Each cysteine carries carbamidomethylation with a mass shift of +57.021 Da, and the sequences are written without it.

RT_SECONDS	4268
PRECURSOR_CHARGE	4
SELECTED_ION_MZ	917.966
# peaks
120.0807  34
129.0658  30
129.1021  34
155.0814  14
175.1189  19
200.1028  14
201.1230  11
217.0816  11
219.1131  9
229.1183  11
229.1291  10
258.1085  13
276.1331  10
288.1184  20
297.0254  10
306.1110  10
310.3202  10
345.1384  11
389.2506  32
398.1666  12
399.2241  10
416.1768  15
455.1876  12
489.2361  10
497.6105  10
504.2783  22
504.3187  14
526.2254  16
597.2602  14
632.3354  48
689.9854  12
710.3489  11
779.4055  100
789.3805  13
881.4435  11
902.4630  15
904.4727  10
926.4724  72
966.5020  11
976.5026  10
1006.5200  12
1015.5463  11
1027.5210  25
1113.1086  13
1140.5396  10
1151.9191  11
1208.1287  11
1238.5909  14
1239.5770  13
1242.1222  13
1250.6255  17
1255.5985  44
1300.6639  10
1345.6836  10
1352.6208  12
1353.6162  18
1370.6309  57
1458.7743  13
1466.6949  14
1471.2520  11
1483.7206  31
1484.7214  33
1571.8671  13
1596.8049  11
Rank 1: AGAGTDAAIDSLKPYLDKGDIIIDGGNTFFQDTIR
Reliability: high, 90%
Mods: none | Molecular formula: C162H254N42O55 | Matched intensity: 70% | Bonds covered: 14 of 34 | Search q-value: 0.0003 | Protein match: 6-phosphogluconate dehydrogenase, decarboxylating (gnd, P00350) | Protein positions: 76-110 | Protein's organism: Escherichia coli | Observed mass: 3667.835 Da | Order not fixed by the main ion series: A1-G2, G4-I9, D10-I21, G25-N27, T33-I34
Labelled peaks: y6 at 779.4055; y7 at 926.4724; y12 at 1370.6309; y5 at 632.3354; y11 at 1255.5985; immonium F at 120.0807; y13 isotope at 1484.7214; y3 at 389.2506; y13 at 1483.7206; b2 at 129.0658; y8 at 1027.5210; y4 at 504.2783; int(TDA) at 288.1184; y1 at 175.1189; y12-NH3 at 1353.6162; b7-H2O at 526.2254; int(DKGD) at 416.1768; y13-NH3 at 1466.6949; b3 at 200.1028; y11-NH3 at 1238.5909; b8-H2O at 597.2602; int(DAA) at 258.1085; y12-H2O at 1352.6208; b6-H2O at 455.1876; y14 at 1596.8049; int(QDT) at 345.1384; int(ID) at 229.1183; b9-H2O at 710.3489; b27(3+) at 881.4435; int(SL) at 201.1230; int(TD) at 217.0816; y26(2+) at 1471.2520; int(FQ) at 276.1331; int(PYLD) at 489.2361; int(GDII) at 399.2241

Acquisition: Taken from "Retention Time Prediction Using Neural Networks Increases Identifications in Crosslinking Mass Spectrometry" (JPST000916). The biological source of the sample is Escherichia coli. The study develops a neural network (xiRT) to predict chromatographic retention times of crosslinked peptides and uses them to rescore crosslink identifications. Data come from a DSS-crosslinked E. coli lysate separated by SEC, SCX, hSAX and reversed-phase chromatography, and from a crosslinked Fanconi anaemia monoubiquitin ligase complex separated by SCX and reversed phase. The sample: material: Fanconi anaemia monoubiquitin ligase complex; extract: SCX fractionation; fraction: SCX 25 to 28. Proteins were proteolysed with trypsin. Instrument for these spectra: Q Exactive.